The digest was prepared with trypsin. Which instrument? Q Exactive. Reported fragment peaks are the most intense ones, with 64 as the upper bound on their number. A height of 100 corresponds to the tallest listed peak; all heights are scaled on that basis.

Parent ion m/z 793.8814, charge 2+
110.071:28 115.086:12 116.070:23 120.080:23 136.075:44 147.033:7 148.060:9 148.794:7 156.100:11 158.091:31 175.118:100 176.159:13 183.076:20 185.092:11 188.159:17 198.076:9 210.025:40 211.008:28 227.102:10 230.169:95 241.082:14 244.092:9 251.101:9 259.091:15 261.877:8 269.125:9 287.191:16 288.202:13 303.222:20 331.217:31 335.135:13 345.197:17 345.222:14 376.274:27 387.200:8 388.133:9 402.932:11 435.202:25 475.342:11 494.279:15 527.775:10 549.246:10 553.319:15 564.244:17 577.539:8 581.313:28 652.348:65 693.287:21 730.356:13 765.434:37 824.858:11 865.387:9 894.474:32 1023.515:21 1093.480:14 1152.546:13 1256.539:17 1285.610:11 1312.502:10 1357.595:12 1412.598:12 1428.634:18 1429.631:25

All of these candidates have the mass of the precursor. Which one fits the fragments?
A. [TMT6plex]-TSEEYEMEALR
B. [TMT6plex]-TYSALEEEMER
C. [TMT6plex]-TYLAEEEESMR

[TMT6plex]-TYSALEEEMER, choice B.

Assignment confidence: high, 99%
Marked peaks: 175.12: y_1 +R, 435.20: y_3 +ME, 564.24: y_4 +E, 693.29: y_5 +E, 1093.48: y_9, 1256.54: y_10 +Y, 331.22: b_1 +[TMT6plex]-T, 494.28: b_2 +Y, 581.31: b_3 +S, 652.35: b_4 +A, 765.43: b_5 +L, 894.47: b_6 +E, 1023.52: b_7 +E, 1152.55: b_8 +E, 158.09: y_1-NH3, 303.22: a_1, 553.32: a_3, 241.08: int EE-H2O, 251.10: int YS, 259.09: int EE, 388.13: int EEE, 136.08: imm Y, 230.17: cleaved tag